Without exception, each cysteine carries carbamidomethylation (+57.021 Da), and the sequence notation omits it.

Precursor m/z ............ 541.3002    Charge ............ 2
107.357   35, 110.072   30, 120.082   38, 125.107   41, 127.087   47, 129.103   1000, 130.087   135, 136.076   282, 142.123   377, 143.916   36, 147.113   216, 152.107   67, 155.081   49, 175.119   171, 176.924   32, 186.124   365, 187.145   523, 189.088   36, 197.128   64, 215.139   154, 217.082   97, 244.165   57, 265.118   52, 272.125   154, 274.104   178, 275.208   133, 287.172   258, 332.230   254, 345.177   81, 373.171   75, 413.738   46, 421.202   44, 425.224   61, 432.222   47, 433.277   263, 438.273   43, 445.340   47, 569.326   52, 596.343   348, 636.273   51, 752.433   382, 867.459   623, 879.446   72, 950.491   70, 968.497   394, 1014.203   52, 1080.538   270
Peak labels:
129.10  y1-H2O
867.46  y8
187.15  a2
752.43  y7
186.12  int(GK)
596.34  y5
136.08  imm(Y)
433.28  y4
287.17  int(TGK)
332.23  y3
147.11  y1
274.10  int(TDG)
272.13  int(DGV)
215.14  b2
130.09  y1-NH3
275.21  y2
217.08  int(TD)
373.17  int(TDGV)
950.49  y9-H2O
197.13  b2-H2O
425.22  y8-H2O^2+
265.12  int(YT)
189.09  int(TD-CO)
Proposed peptide: ITDGVYTGKK, 99%
Formula: C48H80N12O16 | Matched intensity: 72% | Bonds covered: 7 of 9 | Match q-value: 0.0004 | Precursor neutral mass: 1080.586 Da | Order taken from the database: I1-T2, G4-V5

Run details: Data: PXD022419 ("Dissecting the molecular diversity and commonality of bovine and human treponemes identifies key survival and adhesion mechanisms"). Sample details: organism: Treponema sp. T19; material: cell pellet. Digestion was done with trypsin. Note that the instrument was Q Exactive.